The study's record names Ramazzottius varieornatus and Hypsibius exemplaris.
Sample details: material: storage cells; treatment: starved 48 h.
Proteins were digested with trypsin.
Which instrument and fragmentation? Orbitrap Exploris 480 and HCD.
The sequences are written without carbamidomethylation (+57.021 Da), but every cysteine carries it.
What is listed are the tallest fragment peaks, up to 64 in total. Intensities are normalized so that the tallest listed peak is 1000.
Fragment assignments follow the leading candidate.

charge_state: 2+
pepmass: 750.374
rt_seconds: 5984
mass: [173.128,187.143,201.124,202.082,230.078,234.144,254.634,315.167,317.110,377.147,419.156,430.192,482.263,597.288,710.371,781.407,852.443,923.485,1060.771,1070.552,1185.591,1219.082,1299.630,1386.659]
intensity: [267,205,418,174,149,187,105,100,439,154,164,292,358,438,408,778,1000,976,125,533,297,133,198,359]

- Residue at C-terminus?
  K, that is, lysine.

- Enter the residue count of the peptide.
  It has 14 residues.

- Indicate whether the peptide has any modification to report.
  Negative.

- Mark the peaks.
    234.144 y2 +SK
  482.263 y4 +TF
  597.288 y5 +D
  710.371 y6 +I
  781.407 y7 +A
  852.443 y8 +A
  923.485 y9 +A
  1070.552 y10 +F
  1185.591 y11 +D
  1299.630 y12 +N
  1386.659 y13 +S
  201.124 b2 +IS
  315.167 b3 +N
  430.192 b4 +D
  173.128 a2
  202.082 SN internal
  230.078 ND internal
  317.110 SND internal
  377.147 NDF internal

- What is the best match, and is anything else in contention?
  ISNDFAAAIDTFSK (0.99)

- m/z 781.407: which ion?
  The ion observed at m/z 781.407 is y7. It represents the last 7 residues (AIDTFSK), charge 1+.

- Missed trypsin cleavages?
  It has none.